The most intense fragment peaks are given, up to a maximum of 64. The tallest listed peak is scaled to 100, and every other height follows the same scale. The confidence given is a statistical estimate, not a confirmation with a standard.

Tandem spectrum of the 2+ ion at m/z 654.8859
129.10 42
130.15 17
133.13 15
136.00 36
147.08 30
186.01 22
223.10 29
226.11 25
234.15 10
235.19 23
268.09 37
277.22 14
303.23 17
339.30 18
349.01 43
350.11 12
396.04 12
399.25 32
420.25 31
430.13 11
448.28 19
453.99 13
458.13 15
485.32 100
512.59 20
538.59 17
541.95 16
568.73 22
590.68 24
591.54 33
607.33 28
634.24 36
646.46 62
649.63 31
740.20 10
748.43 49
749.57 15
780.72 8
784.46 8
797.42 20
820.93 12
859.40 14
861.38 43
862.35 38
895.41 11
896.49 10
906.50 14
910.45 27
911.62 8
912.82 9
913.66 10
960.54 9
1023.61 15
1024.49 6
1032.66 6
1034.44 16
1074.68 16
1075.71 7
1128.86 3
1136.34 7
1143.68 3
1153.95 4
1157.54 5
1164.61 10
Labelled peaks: y1 +K (147.08) | y2 +R (303.23) | y6 (797.42) | y7 +L (910.45) | y8 +L (1023.61) | y8^2 (512.59) | b4 (399.25) | y1-H2O (129.10) | b3-H2O (268.09) | b8-H2O (859.40) | y7 isotope (911.62) | y8 isotope (1024.49)
Suggested sequence: ATLLLEHVERK (prob. 99%)
Modifications: none
Elemental formula: C58H101N17O17
Share of listed intensity explained: 20%
Backbone bonds with an ion: 5 of 10
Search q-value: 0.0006
Order not shown by the fragments: A1-L3, E6-E9

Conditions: The sample material stems from Mus musculus. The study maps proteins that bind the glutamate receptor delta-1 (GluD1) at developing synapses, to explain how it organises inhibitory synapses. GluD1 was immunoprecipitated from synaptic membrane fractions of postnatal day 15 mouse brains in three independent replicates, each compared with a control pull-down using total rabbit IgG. Conditions of this sample: strain: Swiss; material: brain synaptic membrane fraction; time: postnatal day 15; extract: immunoprecipitation, on-bead tryptic digest. The digest was prepared with trypsin. How were the spectra acquired? On Orbitrap Fusion Lumos, using HCD. Expect fragment mass errors of up to 0.5 m/z.